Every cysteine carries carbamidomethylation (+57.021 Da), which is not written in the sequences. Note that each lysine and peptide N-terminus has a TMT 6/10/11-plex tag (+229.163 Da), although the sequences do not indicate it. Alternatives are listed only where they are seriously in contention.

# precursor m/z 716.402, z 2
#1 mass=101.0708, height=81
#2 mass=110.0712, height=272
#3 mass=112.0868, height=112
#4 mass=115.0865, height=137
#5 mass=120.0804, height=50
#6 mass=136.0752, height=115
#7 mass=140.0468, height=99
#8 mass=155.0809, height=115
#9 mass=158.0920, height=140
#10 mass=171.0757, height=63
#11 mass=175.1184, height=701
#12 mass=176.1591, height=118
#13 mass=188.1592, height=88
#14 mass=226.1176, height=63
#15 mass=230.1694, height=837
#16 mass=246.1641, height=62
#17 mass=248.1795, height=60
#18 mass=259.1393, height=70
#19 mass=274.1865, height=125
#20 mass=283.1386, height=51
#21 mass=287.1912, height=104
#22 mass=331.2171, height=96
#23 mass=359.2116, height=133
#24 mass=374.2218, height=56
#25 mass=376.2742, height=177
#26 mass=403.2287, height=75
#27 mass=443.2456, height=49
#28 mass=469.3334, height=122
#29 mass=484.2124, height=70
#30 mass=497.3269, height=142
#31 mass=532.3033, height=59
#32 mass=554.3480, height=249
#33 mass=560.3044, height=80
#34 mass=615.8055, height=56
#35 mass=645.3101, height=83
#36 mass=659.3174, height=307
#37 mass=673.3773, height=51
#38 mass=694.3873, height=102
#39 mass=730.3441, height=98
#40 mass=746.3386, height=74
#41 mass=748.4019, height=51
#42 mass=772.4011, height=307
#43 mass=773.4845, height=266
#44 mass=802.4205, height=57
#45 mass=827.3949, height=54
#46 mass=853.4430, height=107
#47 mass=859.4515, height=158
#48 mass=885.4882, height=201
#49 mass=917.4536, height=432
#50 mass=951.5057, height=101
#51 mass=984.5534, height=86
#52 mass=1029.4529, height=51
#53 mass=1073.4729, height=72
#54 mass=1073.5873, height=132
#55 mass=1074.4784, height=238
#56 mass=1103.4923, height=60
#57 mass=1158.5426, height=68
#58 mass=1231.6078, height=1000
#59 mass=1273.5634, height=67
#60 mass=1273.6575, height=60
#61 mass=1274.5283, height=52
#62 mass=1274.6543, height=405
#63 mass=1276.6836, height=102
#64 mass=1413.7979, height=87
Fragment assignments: 112.0868 [Imm-R-NH3], 158.0920 [y1-NH3], 175.1184 [y1], 230.1694 [tag ion], 259.1393 [y2-NH3], 331.2171 [a1], 359.2116 [b1], 659.3174 [b4], 772.4011 [b5], 773.4845 [y7], 885.4882 [b6], 984.5534 [b7], 1073.5873 [y10]
Candidates:
  ENADLIVTATR (prob. 99%)
Modified residues: only the fixed ones | Formula: C58[13C]4H107N16[15N]O21 | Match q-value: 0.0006 | Protein match: UspA domain-containing protein (NEMVEDRAFT_v1g242153, A7S1A8) | Protein positions: 112-122 | Species: Nematostella vectensis | Measured neutral mass: 1430.789 Da | Residues the ladder does not order: N2-D4, T8-T10

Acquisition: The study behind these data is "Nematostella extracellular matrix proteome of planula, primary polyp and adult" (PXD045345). Sample organism: Nematostella vectensis. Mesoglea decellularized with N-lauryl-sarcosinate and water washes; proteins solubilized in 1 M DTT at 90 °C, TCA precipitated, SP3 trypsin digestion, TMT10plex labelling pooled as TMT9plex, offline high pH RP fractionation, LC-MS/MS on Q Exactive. Conditions of this sample: material: decellularized mesoglea (extracellular matrix). The sample was digested using trypsin. Note that the instrument was Q Exactive.